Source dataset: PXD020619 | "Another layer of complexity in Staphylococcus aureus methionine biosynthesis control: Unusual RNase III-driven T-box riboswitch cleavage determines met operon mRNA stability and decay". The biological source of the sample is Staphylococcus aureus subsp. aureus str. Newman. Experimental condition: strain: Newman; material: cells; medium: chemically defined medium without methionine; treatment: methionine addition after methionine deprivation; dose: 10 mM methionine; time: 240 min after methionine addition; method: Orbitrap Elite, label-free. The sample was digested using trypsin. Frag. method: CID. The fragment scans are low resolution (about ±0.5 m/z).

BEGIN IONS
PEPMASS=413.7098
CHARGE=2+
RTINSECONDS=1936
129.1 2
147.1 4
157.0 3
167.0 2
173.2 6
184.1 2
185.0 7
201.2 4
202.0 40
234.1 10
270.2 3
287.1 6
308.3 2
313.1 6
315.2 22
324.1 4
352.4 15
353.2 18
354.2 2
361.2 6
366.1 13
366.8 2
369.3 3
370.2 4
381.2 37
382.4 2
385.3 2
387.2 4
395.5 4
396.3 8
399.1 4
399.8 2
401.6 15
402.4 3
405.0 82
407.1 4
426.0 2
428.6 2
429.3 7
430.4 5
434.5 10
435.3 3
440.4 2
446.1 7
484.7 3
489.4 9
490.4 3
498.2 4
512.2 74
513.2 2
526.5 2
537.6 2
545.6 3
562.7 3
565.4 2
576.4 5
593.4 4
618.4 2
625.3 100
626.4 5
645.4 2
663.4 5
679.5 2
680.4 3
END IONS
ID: SNIMFSK (secure)
Elemental formula: C36H59N9O11S
Monoisotopic mass: 825.4055 Da
Backbone bonds with an ion: 5 of 6
Taxon: Staphylococcus aureus
Measured neutral mass: 825.405 Da
Labelled peaks: 147.1 y1; 184.1 b2-H2O; 185.0 b2-NH3; 202.0 b2; 234.1 y2; 315.2 b3; 381.2 y3; 382.4 y3 13C; 405.0 p-H2O 2+; 429.3 b4-NH3; 446.1 b4; 512.2 y4; 513.2 y4 13C; 593.4 b5; 625.3 y5; 626.4 y5 13C; 680.4 b6